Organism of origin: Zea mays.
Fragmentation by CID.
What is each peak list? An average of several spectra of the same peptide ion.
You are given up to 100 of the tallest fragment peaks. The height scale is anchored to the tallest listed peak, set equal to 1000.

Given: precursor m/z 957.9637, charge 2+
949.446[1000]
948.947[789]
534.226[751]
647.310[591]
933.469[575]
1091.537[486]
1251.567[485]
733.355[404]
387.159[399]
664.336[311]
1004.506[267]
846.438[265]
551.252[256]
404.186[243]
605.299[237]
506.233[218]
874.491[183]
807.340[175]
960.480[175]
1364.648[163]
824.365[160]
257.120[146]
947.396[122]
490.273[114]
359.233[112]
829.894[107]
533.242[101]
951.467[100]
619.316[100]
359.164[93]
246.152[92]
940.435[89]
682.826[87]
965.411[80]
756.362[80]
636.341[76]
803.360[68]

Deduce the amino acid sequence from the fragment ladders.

With m/z 957.9637 and charge 2+, the precursor has a neutral mass of 1913.913 Da.

y series (read from the C-terminus; start 19.018, water plus a proton):
y2 246.152: +227.134 = a gap that could be A + R, or L/I + N, or Q + V
y3 359.233: +113.081 = L/I
y4 490.273: +131.040 = M
y5 605.299: +115.026 = D
y6 733.355: +128.056 = Q
y7 846.438: +113.083 = L/I
y8 933.469: +87.031 = S
y9 1004.506: +71.037 = A
y10 1091.537: +87.031 = S
y? 1251.567: +160.030 = a gap that could be C + G
y? 1364.648: +113.081 = L/I
Subtracting the last y ion from MH+: 550.27 = residues not identified by this step

b ladder (N-terminus first), start = proton (1.007):
b2 257.120: +256.113 = tentatively Q + Q
b3 404.186: +147.066 = F
b4 551.252: +147.066 = F
b5 664.336: +113.084 = L/I
b? 824.365: +160.029 = a gap that could be C + G

That gives [256.113]FFL[160.029]SASLQDML[227.134]; these steps do not settle the rest. Each L may be isoleucine.

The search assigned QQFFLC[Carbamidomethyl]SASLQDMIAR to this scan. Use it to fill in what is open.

256.113 Da is QQ, whose residues add up to 256.117.
160.029 Da is C[Carbamidomethyl], whose residues add up to 160.031.
227.134 Da is AR, whose residues add up to 227.138.
The whole peptide comes to 1913.913 Da, against 1913.913 measured.

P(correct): 0.99
Explained peaks:
m/z 246.152: y2
m/z 359.233: y3
m/z 490.273: y4
m/z 605.299: y5
m/z 733.355: y6
m/z 846.438: y7
m/z 933.469: y8
m/z 1004.506: y9
m/z 1091.537: y10
m/z 1251.567: y11
m/z 1364.648: y12
m/z 682.826: y12++
m/z 756.362: y13++
m/z 829.894: y14++
m/z 257.120: b2
m/z 404.186: b3
m/z 551.252: b4
m/z 664.336: b5
m/z 824.365: b6
m/z 387.159: b3-NH3
m/z 533.242: b4-H2O
m/z 534.226: b4-NH3
m/z 647.310: b5-NH3
m/z 807.340: b6-NH3
m/z 965.411: b8-NH3
m/z 636.341: a5
m/z 948.947: parent-H2O++
m/z 949.446: parent-NH3++